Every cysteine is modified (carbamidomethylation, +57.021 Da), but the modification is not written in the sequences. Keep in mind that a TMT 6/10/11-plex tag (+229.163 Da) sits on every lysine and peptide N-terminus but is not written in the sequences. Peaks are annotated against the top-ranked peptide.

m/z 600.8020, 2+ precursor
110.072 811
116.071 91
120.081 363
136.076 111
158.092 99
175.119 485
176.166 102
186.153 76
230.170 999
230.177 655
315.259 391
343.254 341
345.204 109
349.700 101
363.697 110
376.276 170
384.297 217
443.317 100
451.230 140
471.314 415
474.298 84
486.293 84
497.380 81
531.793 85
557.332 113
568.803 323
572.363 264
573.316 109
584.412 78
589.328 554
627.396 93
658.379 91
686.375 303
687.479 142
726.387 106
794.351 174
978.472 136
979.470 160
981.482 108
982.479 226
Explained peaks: 175.119: y1 +R; 451.230: y3 +FE; 343.254: b1 +I; 474.298: b2 +M; 158.092: y1-NH3; 794.351: y6-CH4SO; 557.332: b3-CH4SO; 686.375: b4-CH4SO; 315.259: a1; 568.803: precursor-CH4SO 2+; 120.081: F immonium; 230.170: cleaved tag
Putative IDs:
1. IMM(ox)EFER	highly likely, 90%
2. IM(ox)MEFER	less likely, 5%
Too few site-determining ions to place the modification firmly.
Modified residues: oxidation on M3; Calculated mass: 1199.5882 Da; Precursor mass error: +1.1 ppm; Intensity explained: 41%; Backbone bonds with an ion: 4 of 6; From protein: Charged multivesicular body protein 2a (CHMP2A, O43633); Precursor neutral mass: 1199.589 Da

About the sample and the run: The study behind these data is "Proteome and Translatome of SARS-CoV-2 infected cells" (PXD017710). The analysed material came from Homo sapiens. Sample details: run type: fraction series; material: cells; fraction: 4. Digestion was done with trypsin. Instrument = Q Exactive HF; fragmentation = HCD.